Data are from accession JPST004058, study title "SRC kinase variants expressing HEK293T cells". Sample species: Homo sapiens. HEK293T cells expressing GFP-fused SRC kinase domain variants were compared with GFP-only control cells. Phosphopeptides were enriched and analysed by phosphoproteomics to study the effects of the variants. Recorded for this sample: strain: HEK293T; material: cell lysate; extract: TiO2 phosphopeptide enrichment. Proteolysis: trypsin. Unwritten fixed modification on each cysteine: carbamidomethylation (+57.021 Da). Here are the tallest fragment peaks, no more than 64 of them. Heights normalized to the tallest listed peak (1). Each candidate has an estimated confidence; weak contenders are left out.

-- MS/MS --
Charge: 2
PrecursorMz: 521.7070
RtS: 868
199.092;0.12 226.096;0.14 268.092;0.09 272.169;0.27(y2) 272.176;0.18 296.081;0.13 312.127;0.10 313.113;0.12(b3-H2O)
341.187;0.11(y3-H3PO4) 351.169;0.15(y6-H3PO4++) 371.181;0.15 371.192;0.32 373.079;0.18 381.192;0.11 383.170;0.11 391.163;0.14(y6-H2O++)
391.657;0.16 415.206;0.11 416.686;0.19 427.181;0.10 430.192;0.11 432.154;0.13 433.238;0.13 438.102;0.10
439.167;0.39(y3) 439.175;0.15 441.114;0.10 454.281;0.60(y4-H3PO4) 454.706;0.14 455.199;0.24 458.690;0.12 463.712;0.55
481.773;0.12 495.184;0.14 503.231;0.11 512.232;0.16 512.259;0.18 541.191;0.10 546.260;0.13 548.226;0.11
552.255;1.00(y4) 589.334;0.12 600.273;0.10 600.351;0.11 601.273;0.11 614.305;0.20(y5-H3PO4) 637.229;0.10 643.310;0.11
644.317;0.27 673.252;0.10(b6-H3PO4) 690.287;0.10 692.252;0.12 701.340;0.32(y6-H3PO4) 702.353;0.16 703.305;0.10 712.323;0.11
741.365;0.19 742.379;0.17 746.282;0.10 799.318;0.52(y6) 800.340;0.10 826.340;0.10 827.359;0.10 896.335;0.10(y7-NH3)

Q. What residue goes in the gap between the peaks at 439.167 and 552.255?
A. Peak-to-peak difference 113.088; matches leucine or isoleucine (L/I), residue mass 113.084.

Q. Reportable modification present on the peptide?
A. The answer is yes: phosphorylation on S6.

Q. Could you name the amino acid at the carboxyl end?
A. Arginine, symbol R.

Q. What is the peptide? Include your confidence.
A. ENSCLS(+79.97)PR, near certain, 99%

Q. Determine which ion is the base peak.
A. Assignment for m/z 552.255: y4, i.e. the last 4 residues (LSPR), charge 1+.

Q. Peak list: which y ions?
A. y2, y3, y4 and y6.

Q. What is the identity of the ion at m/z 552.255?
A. Assignment for m/z 552.255: y4, i.e. the last 4 residues (LSPR), charge 1+.

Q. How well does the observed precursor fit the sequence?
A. Compared with the calculated m/z (521.7048), the error amounts to +4.2 ppm.